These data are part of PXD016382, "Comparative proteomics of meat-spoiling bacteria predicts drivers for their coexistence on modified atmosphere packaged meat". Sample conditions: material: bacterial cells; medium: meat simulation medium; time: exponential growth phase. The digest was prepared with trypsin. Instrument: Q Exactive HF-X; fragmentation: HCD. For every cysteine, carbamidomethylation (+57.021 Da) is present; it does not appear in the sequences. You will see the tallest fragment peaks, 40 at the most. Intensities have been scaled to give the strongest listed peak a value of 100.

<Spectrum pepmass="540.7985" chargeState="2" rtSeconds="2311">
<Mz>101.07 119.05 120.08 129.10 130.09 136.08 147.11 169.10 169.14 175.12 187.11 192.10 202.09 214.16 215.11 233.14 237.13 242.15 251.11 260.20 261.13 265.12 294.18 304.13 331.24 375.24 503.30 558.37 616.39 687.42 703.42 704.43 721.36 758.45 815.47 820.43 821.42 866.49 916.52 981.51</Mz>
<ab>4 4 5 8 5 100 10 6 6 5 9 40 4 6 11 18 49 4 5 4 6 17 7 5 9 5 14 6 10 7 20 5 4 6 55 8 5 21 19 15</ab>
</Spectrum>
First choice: VDYSIQTVR, 0.90
Modified residues: none
Elemental formula: C47H77N13O16
Intensity explained: 39%
Bonds covered: 7 of 8
Taxon: Carnobacterium maltaromaticum
Measured neutral mass: 1079.582 Da
Identified fragments: {"101.07": "imm. Q", "136.08": "imm. Y", "175.12": "y1", "187.11": "a2", "215.11": "b2", "375.24": "y3", "503.30": "y4", "616.39": "y5", "703.42": "y6", "866.49": "y7", "981.51": "y8"}
Looks chimeric with: YTGAENLALK [z=2] - y1 147.11, y2 260.20, b2 265.12, y3 331.24, y5 558.37, y6 687.42, y7 758.45, y8 815.47, y9 916.52